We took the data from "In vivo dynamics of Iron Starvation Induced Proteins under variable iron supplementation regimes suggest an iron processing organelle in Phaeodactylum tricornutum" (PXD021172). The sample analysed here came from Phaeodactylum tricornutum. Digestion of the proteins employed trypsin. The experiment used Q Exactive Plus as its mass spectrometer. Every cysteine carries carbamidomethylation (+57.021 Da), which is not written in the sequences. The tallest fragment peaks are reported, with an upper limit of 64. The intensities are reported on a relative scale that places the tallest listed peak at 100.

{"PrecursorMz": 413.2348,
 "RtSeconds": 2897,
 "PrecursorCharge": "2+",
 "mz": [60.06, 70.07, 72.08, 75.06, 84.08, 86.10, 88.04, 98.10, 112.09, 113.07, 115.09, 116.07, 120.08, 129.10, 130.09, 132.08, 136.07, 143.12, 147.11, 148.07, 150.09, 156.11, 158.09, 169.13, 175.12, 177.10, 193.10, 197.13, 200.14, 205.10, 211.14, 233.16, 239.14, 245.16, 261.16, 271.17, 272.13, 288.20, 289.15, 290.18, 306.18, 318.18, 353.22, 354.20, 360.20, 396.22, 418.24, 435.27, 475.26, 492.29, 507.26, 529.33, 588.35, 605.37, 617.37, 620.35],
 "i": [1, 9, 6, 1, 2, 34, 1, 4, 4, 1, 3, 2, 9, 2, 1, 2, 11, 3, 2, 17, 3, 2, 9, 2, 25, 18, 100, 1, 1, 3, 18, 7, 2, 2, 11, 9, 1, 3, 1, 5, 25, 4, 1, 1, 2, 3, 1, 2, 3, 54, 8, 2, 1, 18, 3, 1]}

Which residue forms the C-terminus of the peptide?
Arginine [R].

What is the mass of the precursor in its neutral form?
Result 824.455 Da; calc: (m/z − 1.00728) × 2.

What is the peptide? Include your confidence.
1. SFVGFLR, probability 95%

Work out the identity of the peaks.
* 72.08 = V immonium
* 86.10 = L/I immonium
* 112.09 = R-NH3 immonium
* 120.08 = F immonium
* 158.09 = y1-NH3
* 175.12 = y1
* 271.17 = y2-NH3
* 288.20 = y2
* 306.18 = a3
* 318.18 = int. GFL
* 418.24 = y3-NH3
* 435.27 = y3
* 475.26 = y4-NH3
* 492.29 = y4

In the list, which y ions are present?
y1, y2, y3 and y4.

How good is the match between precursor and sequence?
Using the theoretical m/z of 413.2345, one obtains an error of +0.7 ppm.